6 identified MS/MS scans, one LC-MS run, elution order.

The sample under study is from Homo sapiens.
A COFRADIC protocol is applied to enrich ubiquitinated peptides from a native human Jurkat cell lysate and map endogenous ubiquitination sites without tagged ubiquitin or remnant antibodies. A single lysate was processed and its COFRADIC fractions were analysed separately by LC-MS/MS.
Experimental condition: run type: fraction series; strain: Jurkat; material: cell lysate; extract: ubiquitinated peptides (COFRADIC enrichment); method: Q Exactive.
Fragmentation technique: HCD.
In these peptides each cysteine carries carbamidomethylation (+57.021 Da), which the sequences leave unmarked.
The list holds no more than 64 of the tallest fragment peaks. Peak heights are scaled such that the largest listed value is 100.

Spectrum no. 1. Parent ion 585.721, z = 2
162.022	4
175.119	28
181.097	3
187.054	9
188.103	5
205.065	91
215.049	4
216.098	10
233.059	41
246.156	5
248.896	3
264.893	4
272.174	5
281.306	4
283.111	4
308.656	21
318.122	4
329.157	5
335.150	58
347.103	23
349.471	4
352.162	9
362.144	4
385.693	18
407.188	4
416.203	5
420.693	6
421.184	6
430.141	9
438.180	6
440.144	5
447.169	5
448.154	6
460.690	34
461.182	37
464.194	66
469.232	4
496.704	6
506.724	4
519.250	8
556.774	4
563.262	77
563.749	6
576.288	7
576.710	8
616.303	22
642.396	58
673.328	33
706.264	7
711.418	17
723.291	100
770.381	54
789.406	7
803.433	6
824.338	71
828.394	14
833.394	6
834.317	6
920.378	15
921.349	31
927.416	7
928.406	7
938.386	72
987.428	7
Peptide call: CAN(+0.98)TCVECR
Confidence in the match: near certain
PTMs: deamidation on N3
Taxon: Homo sapiens
Fragment annotation:
m/z 175.119: y1
m/z 318.122: y2-17
m/z 335.150: y2
m/z 347.103: b3
m/z 362.144: y5^2
m/z 430.141: b4-18
m/z 447.169: y3-17
m/z 448.154: b4
m/z 461.182: y7-18^2
m/z 464.194: y3
m/z 496.704: y8-18^2
m/z 563.262: y4
m/z 576.710: precursor-18^2
m/z 706.264: y5-17
m/z 723.291: y5
m/z 824.338: y6
m/z 921.349: y7-18

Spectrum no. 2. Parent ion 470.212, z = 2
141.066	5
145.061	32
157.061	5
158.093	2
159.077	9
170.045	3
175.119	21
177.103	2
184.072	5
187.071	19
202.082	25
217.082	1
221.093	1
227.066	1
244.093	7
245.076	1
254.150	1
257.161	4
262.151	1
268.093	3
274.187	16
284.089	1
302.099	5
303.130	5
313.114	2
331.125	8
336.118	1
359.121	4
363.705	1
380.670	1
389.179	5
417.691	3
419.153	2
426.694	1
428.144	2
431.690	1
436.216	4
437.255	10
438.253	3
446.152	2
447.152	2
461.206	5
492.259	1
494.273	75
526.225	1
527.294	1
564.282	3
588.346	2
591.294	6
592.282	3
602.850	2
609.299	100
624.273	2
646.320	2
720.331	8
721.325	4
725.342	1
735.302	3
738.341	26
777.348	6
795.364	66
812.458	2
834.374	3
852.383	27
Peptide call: SGGEDGYVR
Confidence in the match: near certain
PTMs: none
Taxon: Homo sapiens
Fragment annotation:
m/z 145.061: b2
m/z 158.093: y1-17
m/z 159.077: internal-GE-28
m/z 175.119: y1
m/z 184.072: b3-18
m/z 187.071: internal-GE
m/z 202.082: b3
m/z 217.082: internal-ED-28
m/z 221.093: internal-GY
m/z 227.066: internal-ED-18
m/z 244.093: internal-GGE
m/z 245.076: internal-ED
m/z 257.161: y2-17
m/z 274.187: y2
m/z 284.089: internal-GED-18
m/z 302.099: internal-GED
m/z 303.130: a4
m/z 313.114: b4-18
m/z 331.125: b4
m/z 336.118: internal-DGY
m/z 359.121: internal-GGED
m/z 389.179: y7-18^2
m/z 417.691: y8-18^2
m/z 426.694: y8^2
m/z 428.144: b5-18
m/z 437.255: y3
m/z 446.152: b5
m/z 461.206: precursor-18^2
m/z 494.273: y4
m/z 591.294: y5-18
m/z 609.299: y5
m/z 720.331: y6-18
m/z 738.341: y6
m/z 777.348: y7-18
m/z 795.364: y7
m/z 834.374: y8-18
m/z 852.383: y8

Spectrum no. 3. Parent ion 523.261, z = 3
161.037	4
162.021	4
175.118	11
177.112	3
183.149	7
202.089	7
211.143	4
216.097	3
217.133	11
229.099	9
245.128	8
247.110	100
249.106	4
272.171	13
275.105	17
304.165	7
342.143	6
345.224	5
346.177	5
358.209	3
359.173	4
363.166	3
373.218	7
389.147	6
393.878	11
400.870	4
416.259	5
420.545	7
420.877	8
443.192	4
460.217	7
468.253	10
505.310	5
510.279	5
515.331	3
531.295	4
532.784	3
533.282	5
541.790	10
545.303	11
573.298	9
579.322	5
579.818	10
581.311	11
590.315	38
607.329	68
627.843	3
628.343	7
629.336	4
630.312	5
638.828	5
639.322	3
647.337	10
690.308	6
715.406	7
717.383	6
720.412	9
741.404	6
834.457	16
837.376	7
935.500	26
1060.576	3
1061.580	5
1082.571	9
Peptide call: CIN(+0.98)PFTNLPHTPR
Confidence in the match: near certain
PTMs: deamidation on N3
Taxon: Homo sapiens
Fragment annotation:
m/z 175.118: y1
m/z 183.149: internal-LP-28
m/z 211.143: internal-LP
m/z 216.097: internal-TN
m/z 217.133: internal-PF-28
m/z 245.128: internal-PF
m/z 272.171: y2
m/z 304.165: y5^2
m/z 346.177: internal-PFT
m/z 363.166: internal-FTN
m/z 373.218: y3
m/z 389.147: b3
m/z 393.878: y10^3
m/z 460.217: internal-PFTN
m/z 468.253: y8^2
m/z 510.279: y4
m/z 532.784: y9-18^2
m/z 541.790: y9^2
m/z 573.298: internal-PFTNL
m/z 581.311: y10-18^2
m/z 590.315: y10^2
m/z 607.329: y5
m/z 638.828: y11-18^2
m/z 720.412: y6
m/z 834.457: y7
m/z 935.500: y8
m/z 1082.571: y9

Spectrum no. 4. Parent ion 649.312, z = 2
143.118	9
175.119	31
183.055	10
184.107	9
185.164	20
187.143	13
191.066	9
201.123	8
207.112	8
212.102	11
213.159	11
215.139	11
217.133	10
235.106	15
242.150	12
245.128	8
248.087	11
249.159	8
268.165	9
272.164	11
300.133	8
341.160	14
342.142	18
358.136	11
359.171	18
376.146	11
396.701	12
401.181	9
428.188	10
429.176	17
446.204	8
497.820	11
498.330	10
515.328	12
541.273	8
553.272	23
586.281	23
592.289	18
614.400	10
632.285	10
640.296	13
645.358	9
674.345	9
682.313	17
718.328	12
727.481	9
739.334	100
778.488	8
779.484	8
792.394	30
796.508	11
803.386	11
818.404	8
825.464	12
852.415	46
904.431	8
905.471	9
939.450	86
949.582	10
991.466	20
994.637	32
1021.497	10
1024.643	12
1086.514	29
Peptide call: NPFSLGESFGSR
Confidence in the match: near certain
PTMs: none
Taxon: Homo sapiens
Fragment annotation:
m/z 175.119: y1
m/z 184.107: a2
m/z 201.123: internal-SL
m/z 207.112: internal-FS-28
m/z 212.102: b2
m/z 235.106: internal-FS
m/z 245.128: y2-17
m/z 341.160: b3-18
m/z 342.142: b3-17
m/z 359.171: b3
m/z 428.188: b4-18
m/z 429.176: b4-17
m/z 446.204: b4
m/z 541.273: b5-18
m/z 553.272: y5
m/z 592.289: y11^2
m/z 682.313: y6
m/z 739.334: y7
m/z 852.415: y8
m/z 939.450: y9
m/z 1086.514: y10

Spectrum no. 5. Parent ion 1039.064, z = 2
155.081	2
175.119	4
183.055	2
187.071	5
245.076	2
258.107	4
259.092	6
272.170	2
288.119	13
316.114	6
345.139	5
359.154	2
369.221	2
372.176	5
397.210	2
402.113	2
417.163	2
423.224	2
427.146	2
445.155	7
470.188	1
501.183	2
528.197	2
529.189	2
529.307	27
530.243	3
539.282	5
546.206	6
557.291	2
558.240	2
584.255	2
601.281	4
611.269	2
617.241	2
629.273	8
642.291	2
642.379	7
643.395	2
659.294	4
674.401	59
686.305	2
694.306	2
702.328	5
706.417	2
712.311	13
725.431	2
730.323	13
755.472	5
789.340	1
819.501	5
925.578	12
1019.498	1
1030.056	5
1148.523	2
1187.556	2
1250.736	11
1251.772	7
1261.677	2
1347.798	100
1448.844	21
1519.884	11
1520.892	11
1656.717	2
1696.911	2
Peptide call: GEEELATPPLDGIILPGVTR
Confidence in the match: near certain
PTMs: none
Taxon: Homo sapiens
Fragment annotation:
m/z 155.081: internal-PG
m/z 175.119: y1
m/z 187.071: b2
m/z 259.092: internal-EE
m/z 288.119: a3
m/z 316.114: b3
m/z 372.176: internal-EEL
m/z 417.163: a4
m/z 423.224: internal-PPLD
m/z 427.146: b4-18
m/z 445.155: b4
m/z 529.307: y5
m/z 530.243: a5
m/z 558.240: b5
m/z 601.281: a6
m/z 611.269: b6-18
m/z 629.273: b6
m/z 674.401: y13^2
m/z 702.328: a7
m/z 712.311: b7-18
m/z 730.323: b7
m/z 755.472: y7
m/z 925.578: y9
m/z 1019.498: b10-18
m/z 1030.056: precursor-18^2
m/z 1250.736: y12
m/z 1347.798: y13
m/z 1448.844: y14
m/z 1519.884: y15
m/z 1520.892: y15 iso1

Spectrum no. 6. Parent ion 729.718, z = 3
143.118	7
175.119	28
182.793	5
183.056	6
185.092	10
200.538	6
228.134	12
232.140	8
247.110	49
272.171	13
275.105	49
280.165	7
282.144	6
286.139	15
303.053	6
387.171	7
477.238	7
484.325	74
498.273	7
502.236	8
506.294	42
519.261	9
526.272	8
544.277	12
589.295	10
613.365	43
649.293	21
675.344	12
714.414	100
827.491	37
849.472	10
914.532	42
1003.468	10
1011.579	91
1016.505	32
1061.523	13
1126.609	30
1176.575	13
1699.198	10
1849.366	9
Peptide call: (+43.01)-CIVQFLEKDPSLTEPVIR
Confidence in the match: very likely
PTMs: carbamylation on the N-terminus
Taxon: Homo sapiens
Fragment annotation:
m/z 175.119: y1
m/z 185.092: internal-PS
m/z 228.134: internal-VQ
m/z 484.325: y4
m/z 506.294: y9^2
m/z 613.365: y5
m/z 714.414: y6
m/z 827.491: y7
m/z 914.532: y8
m/z 1011.579: y9
m/z 1126.609: y10
m/z 1176.575: b9